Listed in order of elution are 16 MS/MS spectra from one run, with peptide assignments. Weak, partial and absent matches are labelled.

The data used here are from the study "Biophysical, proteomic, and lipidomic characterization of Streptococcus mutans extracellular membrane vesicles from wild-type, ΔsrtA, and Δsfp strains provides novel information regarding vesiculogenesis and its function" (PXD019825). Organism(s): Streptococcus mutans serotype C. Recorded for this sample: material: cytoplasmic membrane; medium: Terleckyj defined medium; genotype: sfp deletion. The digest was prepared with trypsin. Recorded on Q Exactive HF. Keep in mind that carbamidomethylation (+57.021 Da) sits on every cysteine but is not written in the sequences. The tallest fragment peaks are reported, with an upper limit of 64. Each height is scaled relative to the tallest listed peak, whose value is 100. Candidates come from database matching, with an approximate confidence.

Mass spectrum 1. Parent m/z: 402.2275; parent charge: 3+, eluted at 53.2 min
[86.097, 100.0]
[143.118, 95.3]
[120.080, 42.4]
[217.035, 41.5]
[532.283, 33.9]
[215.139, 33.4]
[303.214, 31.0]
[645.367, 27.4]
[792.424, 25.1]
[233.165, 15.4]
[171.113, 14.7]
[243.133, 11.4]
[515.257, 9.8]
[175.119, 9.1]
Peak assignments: {"y1+": 175.12, "y2+": 303.21, "y4+": 532.28, "y5+": 645.37, "b2+": 171.11, "y4-NH3+": 515.26, "a2+": 143.12, "int(LE-CO)": 215.14, "int(LE)": 243.13, "immonium L/I": 86.10, "immonium F": 120.08}
Ranked matches:
1. GLELFINDKR, 99%
Precursor mass error: -0.4 ppm
Bonds covered: 5 of 9
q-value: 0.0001

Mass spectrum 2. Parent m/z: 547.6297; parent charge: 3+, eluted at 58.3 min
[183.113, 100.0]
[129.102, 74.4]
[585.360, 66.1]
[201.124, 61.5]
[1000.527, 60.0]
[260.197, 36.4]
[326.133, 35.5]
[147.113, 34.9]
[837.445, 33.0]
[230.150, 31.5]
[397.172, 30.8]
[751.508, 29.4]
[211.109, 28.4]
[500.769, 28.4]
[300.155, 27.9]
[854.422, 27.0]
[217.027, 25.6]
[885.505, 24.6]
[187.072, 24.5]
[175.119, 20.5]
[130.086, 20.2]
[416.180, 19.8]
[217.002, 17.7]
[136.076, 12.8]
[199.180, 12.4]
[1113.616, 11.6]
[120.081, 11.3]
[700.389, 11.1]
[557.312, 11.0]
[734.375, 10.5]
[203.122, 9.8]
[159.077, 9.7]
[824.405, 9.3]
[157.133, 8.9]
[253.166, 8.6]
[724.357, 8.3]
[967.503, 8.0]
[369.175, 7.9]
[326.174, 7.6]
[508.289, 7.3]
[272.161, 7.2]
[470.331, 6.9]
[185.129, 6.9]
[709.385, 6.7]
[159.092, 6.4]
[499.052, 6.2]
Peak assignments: {"y1+": 147.11, "y2+": 260.20, "y5+": 585.36, "y6+": 700.39, "y8+": 885.51, "y9+": 1000.53, "y9++": 500.77, "y10+": 1113.62, "y10++": 557.31, "y1-H2O+": 129.10, "y1-NH3+": 130.09, "b2-H2O+": 211.11, "b3-H2O+": 326.13, "b4-H2O+": 397.17, "a2+": 201.12, "int(AI-CO)": 157.13, "int(DA-CO)": 159.08, "int(AI)": 185.13, "int(DA)": 187.07, "int(DAI)": 300.16, "int(PVE)": 326.17, "int(DGKD)": 416.18}
Ranked matches:
1. EVDAIIDGKDPVEIK, 99%
Precursor mass error: +0.2 ppm
Bonds covered: 7 of 14
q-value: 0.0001

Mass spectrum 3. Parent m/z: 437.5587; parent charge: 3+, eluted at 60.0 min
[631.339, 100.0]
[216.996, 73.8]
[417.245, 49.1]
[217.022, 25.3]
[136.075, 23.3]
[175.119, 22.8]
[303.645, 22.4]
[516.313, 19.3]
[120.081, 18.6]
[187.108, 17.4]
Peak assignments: {"y1+": 175.12, "y3+": 417.25, "y4+": 516.31, "y5+": 631.34, "immonium Y": 136.08}
Ranked matches:
1. TGYSTAVDVLER, 90%
Precursor mass error: +2.2 ppm
Bonds covered: 4 of 11
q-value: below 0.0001

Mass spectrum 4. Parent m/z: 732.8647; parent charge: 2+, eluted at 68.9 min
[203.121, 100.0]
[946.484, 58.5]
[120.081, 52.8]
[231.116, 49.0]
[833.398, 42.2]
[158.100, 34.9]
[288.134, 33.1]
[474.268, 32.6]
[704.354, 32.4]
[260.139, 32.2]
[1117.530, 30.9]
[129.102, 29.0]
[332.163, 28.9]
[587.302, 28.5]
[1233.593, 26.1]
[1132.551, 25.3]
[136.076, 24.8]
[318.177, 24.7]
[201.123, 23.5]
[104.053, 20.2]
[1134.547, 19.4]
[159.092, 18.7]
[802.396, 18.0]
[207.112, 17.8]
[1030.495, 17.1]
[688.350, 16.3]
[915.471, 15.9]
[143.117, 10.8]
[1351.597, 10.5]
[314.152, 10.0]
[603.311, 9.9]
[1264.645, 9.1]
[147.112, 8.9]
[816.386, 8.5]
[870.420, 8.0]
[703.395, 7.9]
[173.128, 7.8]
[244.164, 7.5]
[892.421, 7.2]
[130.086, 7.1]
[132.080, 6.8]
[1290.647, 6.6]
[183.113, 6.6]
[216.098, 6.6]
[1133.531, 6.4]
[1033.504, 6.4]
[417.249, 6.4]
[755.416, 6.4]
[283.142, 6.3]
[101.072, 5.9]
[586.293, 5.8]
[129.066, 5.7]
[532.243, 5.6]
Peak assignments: {"y1+": 147.11, "y5+": 587.30, "y6+": 688.35, "y7+": 802.40, "y8+": 915.47, "y9+": 1030.50, "y10+": 1117.53, "b2+": 201.12, "y1-H2O+": 129.10, "y1-NH3+": 130.09, "b2-H2O+": 183.11, "b5-H2O+": 532.24, "a2+": 173.13, "immonium F": 120.08}
Ranked matches:
1. ISFSDLNTPDEVK, 99%
Precursor mass error: +0.3 ppm
Bonds covered: 8 of 12
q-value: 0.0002
Looks chimeric with: MVTWLETEGVGNK [z=2] - b2+ 231.12, y3+ 318.18, b3+ 332.16, y5+ 474.27, y6+ 603.31, y7+ 704.35, y8+ 833.40, y9+ 946.48, y10+ 1132.55

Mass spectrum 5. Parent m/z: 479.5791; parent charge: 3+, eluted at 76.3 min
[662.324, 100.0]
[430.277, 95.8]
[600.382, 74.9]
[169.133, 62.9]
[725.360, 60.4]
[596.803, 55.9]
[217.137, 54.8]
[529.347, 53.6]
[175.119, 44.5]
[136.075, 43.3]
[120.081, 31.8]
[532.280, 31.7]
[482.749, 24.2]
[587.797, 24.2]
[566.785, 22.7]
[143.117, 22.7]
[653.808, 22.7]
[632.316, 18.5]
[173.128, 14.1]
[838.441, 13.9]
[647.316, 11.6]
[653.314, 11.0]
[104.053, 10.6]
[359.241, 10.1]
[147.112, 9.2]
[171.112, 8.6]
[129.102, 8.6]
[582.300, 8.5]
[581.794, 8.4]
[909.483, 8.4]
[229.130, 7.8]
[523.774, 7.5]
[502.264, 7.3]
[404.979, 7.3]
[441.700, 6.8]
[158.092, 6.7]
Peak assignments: {"y1+": 175.12, "b7+": 662.32, "y1-NH3+": 158.09, "b2-H2O+": 229.13, "immonium M": 104.05, "immonium F": 120.08}
Ranked matches:
1. VFSVGGDLVEMQR, 60%
Looks chimeric with: KGATFYGIAVALAR [z=3] - y3+ 359.24, y4+ 430.28, y5+ 529.35, y6+ 600.38, b7+ 725.36, b8+ 838.44, b9+ 909.48

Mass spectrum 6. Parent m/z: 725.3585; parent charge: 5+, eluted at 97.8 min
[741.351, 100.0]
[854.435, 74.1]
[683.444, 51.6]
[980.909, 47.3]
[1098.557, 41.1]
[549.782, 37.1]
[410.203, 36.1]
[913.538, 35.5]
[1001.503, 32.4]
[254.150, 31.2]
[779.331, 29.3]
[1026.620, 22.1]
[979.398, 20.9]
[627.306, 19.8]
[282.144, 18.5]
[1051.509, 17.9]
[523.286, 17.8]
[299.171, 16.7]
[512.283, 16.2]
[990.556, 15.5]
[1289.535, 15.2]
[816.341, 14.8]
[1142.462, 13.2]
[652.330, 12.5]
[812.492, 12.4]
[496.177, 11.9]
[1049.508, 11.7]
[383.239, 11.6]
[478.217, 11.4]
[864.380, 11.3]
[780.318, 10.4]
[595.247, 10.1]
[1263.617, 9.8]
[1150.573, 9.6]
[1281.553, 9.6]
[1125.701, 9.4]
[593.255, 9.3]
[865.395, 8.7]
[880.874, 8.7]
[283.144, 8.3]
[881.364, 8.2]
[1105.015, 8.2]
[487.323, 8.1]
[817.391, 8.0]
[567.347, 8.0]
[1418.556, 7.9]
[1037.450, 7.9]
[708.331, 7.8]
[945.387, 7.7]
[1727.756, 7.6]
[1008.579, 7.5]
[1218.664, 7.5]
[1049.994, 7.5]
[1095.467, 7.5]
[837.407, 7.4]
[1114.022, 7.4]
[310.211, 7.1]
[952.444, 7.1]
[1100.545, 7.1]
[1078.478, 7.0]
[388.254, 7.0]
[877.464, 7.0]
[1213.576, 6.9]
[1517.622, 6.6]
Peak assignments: {"y3+": 383.24, "y4+": 512.28, "y5+": 627.31, "y6+": 741.35, "y7+": 854.44, "y8+": 1001.50, "y9+": 1098.56, "y9++": 549.78, "y10+": 1213.58, "b9+": 1008.58, "y7-NH3+": 837.41, "b3-H2O+": 282.14, "b4-H2O+": 410.20, "b5-H2O+": 523.29, "b6-H2O+": 652.33, "b9-H2O+": 990.56, "b11-H2O+": 1218.66, "int(GIQ)": 299.17, "int(PIV)": 310.21, "int(NDEH)": 496.18}
Ranked matches:
1. EGIQLEKPIVEFYYKNDDLDDPFINDEHVK, 90%
Precursor mass error: +1.3 ppm
Bonds covered: 9 of 29
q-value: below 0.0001
Looks chimeric with: IVYTPNEYAVLTEPVVLQK [z=3] - y3+ 388.25, y4+ 487.32, y6+ 683.44, y7+ 812.49, y8+ 913.54, y9+ 1026.62, b9+ 1051.51, b10+ 1150.57

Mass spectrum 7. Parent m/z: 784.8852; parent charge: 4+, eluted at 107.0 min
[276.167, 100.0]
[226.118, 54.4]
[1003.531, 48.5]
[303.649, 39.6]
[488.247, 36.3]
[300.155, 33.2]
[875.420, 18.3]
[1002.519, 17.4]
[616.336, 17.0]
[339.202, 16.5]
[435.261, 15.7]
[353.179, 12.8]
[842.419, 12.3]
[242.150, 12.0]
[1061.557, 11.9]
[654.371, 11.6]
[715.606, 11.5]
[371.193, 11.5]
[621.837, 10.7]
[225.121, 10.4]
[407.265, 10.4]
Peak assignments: {"y2+": 276.17, "y4+": 488.25, "y5+": 616.34, "y8+": 875.42, "b3+": 300.16, "b6+": 654.37, "int(PQ)": 226.12, "int(LQ)": 242.15, "int(QLP)": 339.20, "int(ELQ-H2O)": 353.18, "int(ELQ)": 371.19}
Ranked matches:
1. GIELQLPLPQISYDTAMNNYGSDKPDTR, 60%

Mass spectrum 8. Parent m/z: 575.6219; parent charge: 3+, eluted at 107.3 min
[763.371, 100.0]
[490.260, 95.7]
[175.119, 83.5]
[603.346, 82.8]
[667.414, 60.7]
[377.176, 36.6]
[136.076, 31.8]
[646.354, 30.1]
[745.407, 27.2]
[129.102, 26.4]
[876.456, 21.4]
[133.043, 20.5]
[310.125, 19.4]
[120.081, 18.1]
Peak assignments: {"y1+": 175.12, "y3+": 377.18, "y4+": 490.26, "y5+": 603.35, "y6+": 763.37, "y7+": 876.46, "immonium C(cam)": 133.04, "immonium Y": 136.08}
Ranked matches:
1. ETINYEVLCLISDR, 90%
Precursor mass error: -0.7 ppm
Bonds covered: 6 of 13
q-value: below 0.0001

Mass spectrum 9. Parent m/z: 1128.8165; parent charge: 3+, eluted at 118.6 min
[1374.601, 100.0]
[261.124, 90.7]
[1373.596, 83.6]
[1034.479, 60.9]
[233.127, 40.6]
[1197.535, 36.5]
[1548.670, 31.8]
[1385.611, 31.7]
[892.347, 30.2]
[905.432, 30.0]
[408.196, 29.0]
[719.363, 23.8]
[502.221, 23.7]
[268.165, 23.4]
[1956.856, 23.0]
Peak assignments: {"y6+": 719.36, "y7+": 905.43, "y8+": 1034.48, "y9+": 1197.54, "y11+": 1385.61, "y12+": 1548.67}
Ranked matches:
1. M[Oxidation]VDTCAAEFESATPYFYSTYEWENESIK, 60%

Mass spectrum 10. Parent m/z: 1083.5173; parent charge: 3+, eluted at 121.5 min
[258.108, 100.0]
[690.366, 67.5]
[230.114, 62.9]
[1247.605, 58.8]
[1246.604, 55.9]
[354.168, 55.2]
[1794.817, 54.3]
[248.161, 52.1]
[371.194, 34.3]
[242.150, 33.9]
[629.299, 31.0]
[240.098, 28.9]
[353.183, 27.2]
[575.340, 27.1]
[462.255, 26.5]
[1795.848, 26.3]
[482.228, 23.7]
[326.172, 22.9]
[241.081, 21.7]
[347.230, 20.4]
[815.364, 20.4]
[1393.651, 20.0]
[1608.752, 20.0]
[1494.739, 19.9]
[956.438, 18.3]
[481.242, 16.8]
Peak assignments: {"y2+": 248.16, "y3+": 347.23, "y4+": 462.26, "y5+": 575.34, "y6+": 690.37, "y11+": 1246.60, "y13+": 1494.74, "y14+": 1608.75, "b2+": 258.11, "b3+": 371.19, "b2-H2O+": 240.10, "b2-NH3+": 241.08, "b3-H2O+": 353.18, "b3-NH3+": 354.17, "b4-H2O+": 481.24, "b4-NH3+": 482.23, "b5-NH3+": 629.30, "b7-NH3+": 815.36, "a2+": 230.11, "int(IQ)": 242.15, "y11+ iso1": 1247.61}
Ranked matches:
1. QEIQFADGSVEHLWNTFGEEQIDLDVTK, 90%
Precursor mass error: -0.3 ppm
Bonds covered: 10 of 27
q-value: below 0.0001

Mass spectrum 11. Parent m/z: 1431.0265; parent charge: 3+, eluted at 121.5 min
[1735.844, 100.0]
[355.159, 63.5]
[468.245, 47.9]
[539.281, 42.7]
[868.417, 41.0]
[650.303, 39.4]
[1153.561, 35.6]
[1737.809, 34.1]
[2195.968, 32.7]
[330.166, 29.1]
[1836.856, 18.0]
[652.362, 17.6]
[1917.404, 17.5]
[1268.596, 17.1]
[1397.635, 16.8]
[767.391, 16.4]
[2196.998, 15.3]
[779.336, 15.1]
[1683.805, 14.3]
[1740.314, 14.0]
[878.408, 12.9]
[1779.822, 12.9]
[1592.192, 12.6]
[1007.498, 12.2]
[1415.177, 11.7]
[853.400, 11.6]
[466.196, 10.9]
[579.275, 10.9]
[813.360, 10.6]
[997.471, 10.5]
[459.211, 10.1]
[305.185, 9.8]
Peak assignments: {"y3+": 305.19, "y6+": 650.30, "y7+": 779.34, "y8+": 878.41, "y10+": 1153.56, "y11+": 1268.60, "y12+": 1397.64, "y15+": 1735.84, "y15++": 868.42, "y16+": 1836.86, "b3+": 330.17, "b4+": 459.21, "b7+": 813.36, "b9+": 997.47, "int(EPQ)": 355.16, "int(PQEL)": 468.25, "int(PQELA)": 539.28, "int(PQELAI)": 652.36}
Ranked matches:
1. SIEEPQELAIDSLDVTQNITEETPQIEDFKVESEEASK, 90%
Precursor mass error: +3.2 ppm
Bonds covered: 13 of 37
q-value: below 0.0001

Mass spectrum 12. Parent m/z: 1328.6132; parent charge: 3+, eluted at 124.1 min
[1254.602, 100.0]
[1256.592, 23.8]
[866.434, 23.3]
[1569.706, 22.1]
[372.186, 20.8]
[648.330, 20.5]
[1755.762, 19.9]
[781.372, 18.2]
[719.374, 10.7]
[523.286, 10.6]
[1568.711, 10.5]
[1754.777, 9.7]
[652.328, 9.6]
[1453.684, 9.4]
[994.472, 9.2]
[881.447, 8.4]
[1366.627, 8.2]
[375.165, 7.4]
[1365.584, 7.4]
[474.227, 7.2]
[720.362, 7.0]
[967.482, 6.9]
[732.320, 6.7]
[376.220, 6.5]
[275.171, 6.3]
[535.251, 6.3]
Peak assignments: {"y3+": 275.17, "y4+": 376.22, "y5+": 523.29, "y6+": 652.33, "y7+": 781.37, "y9+": 994.47, "y11+": 1254.60, "y13+": 1453.68, "y14+": 1568.71, "y15+": 1754.78, "y23++": 1256.59, "b4+": 372.19, "b5+": 535.25, "b6+": 648.33, "b7+": 719.37, "b8+": 866.43, "b9+": 967.48, "int(PYN)": 375.17, "int(PYNVEE)": 732.32}
Ranked matches:
1. AGKDYLAFTFQDDSGEISGNLWDAQPYNVEEFTAGK, 90%
Precursor mass error: +0.1 ppm
Bonds covered: 17 of 35
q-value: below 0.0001

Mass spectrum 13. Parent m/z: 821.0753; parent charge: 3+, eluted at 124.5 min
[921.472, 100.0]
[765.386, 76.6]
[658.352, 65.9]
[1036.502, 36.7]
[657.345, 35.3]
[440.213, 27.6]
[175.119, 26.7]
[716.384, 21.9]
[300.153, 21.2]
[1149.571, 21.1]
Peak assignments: {"y1+": 175.12, "y6+": 765.39, "y8+": 921.47, "y9+": 1036.50, "y10+": 1149.57}
Ranked matches:
1. QGHQIEEFELTLDGVFSNLER, 90%
Precursor mass error: +4.9 ppm
Bonds covered: 5 of 20
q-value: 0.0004

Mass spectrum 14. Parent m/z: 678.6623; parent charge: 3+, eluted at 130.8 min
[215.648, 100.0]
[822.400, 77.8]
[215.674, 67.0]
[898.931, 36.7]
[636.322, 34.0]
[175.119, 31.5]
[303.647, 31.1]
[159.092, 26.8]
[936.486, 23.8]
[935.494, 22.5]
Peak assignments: {"y1+": 175.12, "y4+": 636.32, "y5+": 822.40, "y6+": 935.49, "immonium W": 159.09}
Ranked matches:
1. LENNDEEALALWQWFR, 90%
Precursor mass error: +0.4 ppm
Bonds covered: 4 of 15
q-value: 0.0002

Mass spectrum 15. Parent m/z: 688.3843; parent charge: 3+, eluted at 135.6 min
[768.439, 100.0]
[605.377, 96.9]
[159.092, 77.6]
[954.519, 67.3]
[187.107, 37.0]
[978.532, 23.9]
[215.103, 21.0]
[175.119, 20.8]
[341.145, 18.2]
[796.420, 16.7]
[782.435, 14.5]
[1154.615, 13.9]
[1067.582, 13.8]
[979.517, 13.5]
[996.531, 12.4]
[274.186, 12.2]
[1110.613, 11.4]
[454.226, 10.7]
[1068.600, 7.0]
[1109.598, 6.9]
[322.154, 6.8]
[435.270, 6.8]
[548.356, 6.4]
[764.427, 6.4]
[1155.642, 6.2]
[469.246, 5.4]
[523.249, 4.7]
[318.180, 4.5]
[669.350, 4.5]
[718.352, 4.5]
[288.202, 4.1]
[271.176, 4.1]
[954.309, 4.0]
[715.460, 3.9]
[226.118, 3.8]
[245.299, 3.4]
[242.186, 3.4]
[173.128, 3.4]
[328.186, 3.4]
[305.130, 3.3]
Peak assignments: {"y1+": 175.12, "y2+": 288.20, "y3+": 435.27, "y4+": 548.36, "y5+": 605.38, "y6+": 768.44, "y7+": 954.52, "b2+": 215.10, "b3+": 328.19, "b7+": 796.42, "b9+": 996.53, "y2-NH3+": 271.18, "y7-NH3++": 469.25, "b9-H2O+": 978.53, "b9-NH3+": 979.52, "a2+": 187.11, "int(PQ)": 226.12, "int(IK)": 242.19, "int(GLF)": 318.18, "int(PQD)": 341.15, "int(PQDL)": 454.23, "immonium W": 159.09}
Ranked matches:
1. DVIKPQDLSLWYGLFLR, 99%
Precursor mass error: +2.9 ppm
Bonds covered: 11 of 16
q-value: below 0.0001

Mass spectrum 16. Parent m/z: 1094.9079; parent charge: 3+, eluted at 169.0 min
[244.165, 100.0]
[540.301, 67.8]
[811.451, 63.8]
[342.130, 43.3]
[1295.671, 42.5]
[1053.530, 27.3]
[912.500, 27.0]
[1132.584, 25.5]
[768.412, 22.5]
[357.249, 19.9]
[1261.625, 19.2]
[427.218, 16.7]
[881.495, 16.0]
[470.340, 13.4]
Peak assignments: {"y2+": 244.17, "y3+": 357.25, "y7+": 811.45, "y8+": 912.50, "y10+": 1132.58, "y11+": 1261.63, "b4+": 427.22, "b5+": 540.30, "b7+": 768.41, "b8+": 881.50, "b12+": 1295.67, "int(PED)": 342.13}
Ranked matches:
1. SPLELIDLGDIELLMLQQEGYTPEDILPK, 90%
Precursor mass error: +0.8 ppm
Bonds covered: 11 of 28
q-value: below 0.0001